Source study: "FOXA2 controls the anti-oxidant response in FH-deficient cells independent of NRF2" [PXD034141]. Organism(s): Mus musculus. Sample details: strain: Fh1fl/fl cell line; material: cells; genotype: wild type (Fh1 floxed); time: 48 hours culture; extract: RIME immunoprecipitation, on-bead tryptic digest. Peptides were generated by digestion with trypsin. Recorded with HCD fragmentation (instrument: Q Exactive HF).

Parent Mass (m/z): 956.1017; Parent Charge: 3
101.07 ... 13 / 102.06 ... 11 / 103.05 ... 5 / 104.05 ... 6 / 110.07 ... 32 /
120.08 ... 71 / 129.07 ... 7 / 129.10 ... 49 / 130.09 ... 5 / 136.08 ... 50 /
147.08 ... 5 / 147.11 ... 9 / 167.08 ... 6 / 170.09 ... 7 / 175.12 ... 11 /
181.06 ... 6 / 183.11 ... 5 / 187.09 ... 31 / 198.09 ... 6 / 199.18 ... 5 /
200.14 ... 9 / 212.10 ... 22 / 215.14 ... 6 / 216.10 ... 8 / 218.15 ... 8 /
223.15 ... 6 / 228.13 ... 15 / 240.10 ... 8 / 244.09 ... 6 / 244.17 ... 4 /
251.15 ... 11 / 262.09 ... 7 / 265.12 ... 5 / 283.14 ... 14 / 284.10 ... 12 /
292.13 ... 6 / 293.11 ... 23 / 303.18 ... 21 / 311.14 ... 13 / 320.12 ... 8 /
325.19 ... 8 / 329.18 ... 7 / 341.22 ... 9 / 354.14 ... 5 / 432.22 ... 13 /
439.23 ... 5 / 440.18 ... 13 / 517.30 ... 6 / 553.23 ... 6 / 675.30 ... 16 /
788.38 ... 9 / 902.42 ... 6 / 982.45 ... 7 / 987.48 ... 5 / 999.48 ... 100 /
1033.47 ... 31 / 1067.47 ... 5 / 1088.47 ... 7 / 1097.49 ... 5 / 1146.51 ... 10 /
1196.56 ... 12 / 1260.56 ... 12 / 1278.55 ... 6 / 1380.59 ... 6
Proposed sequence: FNKDQQSAFYEILNM[Oxidation]PNLNEEQR, carrying a sodium ion in place of a proton (+21.982 Da) at an undetermined site
Match confidence: 0.90
Observed mass: 2865.283 Da
Labelled peaks:
101.07 ... 13 "imm(Q)" / 102.06 ... 11 "imm(E)" / 103.05 ... 5 "?" / 104.05 ... 6 "imm(M)" / 110.07 ... 32 "?" /
120.08 ... 71 "imm(F)" / 129.07 ... 7 "?" / 129.10 ... 49 "?" / 130.09 ... 5 "?" / 136.08 ... 50 "imm(Y)" /
147.08 ... 5 "?" / 147.11 ... 9 "?" / 167.08 ... 6 "?" / 170.09 ... 7 "?" / 175.12 ... 11 "y(1)" /
181.06 ... 6 "?" / 183.11 ... 5 "?" / 187.09 ... 31 "?" / 198.09 ... 6 "int(QS-H2O)" / 199.18 ... 5 "?" /
200.14 ... 9 "int(LN-CO)" / 212.10 ... 22 "int(PN)" / 215.14 ... 6 "?" / 216.10 ... 8 "int(QS)" / 218.15 ... 8 "?" /
223.15 ... 6 "?" / 228.13 ... 15 "int(LN)" / 240.10 ... 8 "?" / 244.09 ... 6 "int(NE)" / 244.17 ... 4 "?" /
251.15 ... 11 "?" / 262.09 ... 7 "int(NM[Oxidation])" / 265.12 ... 5 "int(YE-CO)" / 283.14 ... 14 "int(FY-CO)" / 284.10 ... 12 "?" /
292.13 ... 6 "?" / 293.11 ... 23 "int(YE)" / 303.18 ... 21 "y(2)" / 311.14 ... 13 "int(FY)" / 320.12 ... 8 "?" /
325.19 ... 8 "int(PNL)" / 329.18 ... 7 "?" / 341.22 ... 9 "int(ILN)" / 354.14 ... 5 "?" / 432.22 ... 13 "y(3)" /
439.23 ... 5 "int(PNLN)" / 440.18 ... 13 "int(FYE)" / 517.30 ... 6 "?" / 553.23 ... 6 "?" / 675.30 ... 16 "y(5)" /
788.38 ... 9 "y(6)" / 902.42 ... 6 "y(7)" / 982.45 ... 7 "y(8)-NH3" / 987.48 ... 5 "?" / 999.48 ... 100 "y(8)" /
1033.47 ... 31 "?" / 1067.47 ... 5 "?" / 1088.47 ... 7 "b(9)" / 1097.49 ... 5 "?" / 1146.51 ... 10 "y(9)" /
1196.56 ... 12 "y(10)-CH4SO" / 1260.56 ... 12 "y(10)" / 1278.55 ... 6 "?" / 1380.59 ... 6 "b(11)"